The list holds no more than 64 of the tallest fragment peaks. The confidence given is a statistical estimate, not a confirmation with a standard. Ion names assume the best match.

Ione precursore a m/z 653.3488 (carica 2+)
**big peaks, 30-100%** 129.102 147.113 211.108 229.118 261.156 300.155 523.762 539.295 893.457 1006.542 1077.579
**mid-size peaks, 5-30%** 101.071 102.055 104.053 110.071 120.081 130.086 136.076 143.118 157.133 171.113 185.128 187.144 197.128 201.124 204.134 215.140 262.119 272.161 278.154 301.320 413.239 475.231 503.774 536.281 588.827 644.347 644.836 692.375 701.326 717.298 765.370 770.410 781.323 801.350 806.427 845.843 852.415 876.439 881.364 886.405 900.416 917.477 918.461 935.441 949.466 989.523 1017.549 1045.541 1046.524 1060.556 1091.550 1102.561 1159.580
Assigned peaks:
- 147.113: y1
- 204.134: y2
- 261.156: y3
- 536.281: y5
- 806.427: y7
- 893.457: y8
- 1006.542: y9
- 503.774: y9 2+
- 1077.579: y10
- 539.295: y10 2+
- 588.827: y11 2+
- 229.118: b2
- 300.155: b3
- 413.239: b4
- 770.410: b7
- 917.477: b8
- 1045.541: b9
- 1102.561: b10
- 1159.580: b11
- 129.102: y1-H2O
- 130.086: y1-NH3
- 876.439: y8-NH3
- 989.523: y9-NH3
- 1060.556: y10-NH3
- 211.108: b2-H2O
- 102.055: a1
- 201.124: a2
- 272.161: a3
- 1017.549: a9
- 644.347: precursor-H2O 2+
- 644.836: precursor-NH3 2+
- 143.118: internal VA-CO
- 157.133: internal AL-CO
- 171.113: internal VA
- 185.128: internal AL
- 101.071: Q immonium
- 120.081: F immonium
Proposed sequence: [Acetyl]-SVALSNRFQGGK
Probability correct: 0.99
Modified residues: acetylation on the N-terminus
Formula: C56H92N18O18
Calculated monoisotopic mass: 1304.6837 Da
Error: -0.5 ppm
Intensity explained: 70%
Bond coverage: 10 of 11
Protein's organism: Mus musculus
Neutral mass: 1304.683 Da

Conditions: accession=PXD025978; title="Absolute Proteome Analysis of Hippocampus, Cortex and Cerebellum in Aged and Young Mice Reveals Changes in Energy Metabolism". organism=Mus musculus. Sample details: strain: C57BL/10J; extract: SDS lysate, MED FASP LysC and trypsin digest. Digest: trypsin. The spectra come from Q Exactive HF, and fragmentation was by HCD.